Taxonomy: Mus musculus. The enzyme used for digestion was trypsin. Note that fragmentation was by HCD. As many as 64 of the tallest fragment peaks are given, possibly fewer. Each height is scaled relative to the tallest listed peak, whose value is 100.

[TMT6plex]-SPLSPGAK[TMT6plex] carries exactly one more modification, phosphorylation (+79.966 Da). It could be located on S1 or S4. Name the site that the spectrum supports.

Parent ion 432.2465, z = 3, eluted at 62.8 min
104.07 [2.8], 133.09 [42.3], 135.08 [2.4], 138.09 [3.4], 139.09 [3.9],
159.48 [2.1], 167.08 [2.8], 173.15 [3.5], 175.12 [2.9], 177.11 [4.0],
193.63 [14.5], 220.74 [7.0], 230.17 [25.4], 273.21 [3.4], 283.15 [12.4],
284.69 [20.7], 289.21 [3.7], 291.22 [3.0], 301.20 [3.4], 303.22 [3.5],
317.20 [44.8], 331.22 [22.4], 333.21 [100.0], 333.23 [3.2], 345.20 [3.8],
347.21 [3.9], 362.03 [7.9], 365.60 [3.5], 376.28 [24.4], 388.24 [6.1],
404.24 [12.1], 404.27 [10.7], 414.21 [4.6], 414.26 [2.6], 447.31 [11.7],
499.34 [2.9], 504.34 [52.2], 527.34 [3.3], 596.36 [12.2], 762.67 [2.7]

It is on S4, making the peptide [TMT6plex]-SPLS[Phospho]PGAK[TMT6plex]. A modification at S4 accounts for b(1) at 317.20, b(2) at 414.26 and b(3) at 527.34, whereas one at S1 does not.

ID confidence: secure
Annotation:
  504.34 y(3)
  317.20 b(1)
  230.17 cleaved tag
  376.28 y(1)
  596.36 b(4)-H3PO4
  447.31 y(2)
  289.21 a(1)
  301.20 y(4)++
  527.34 b(3)
  499.34 a(3)
  414.26 b(2)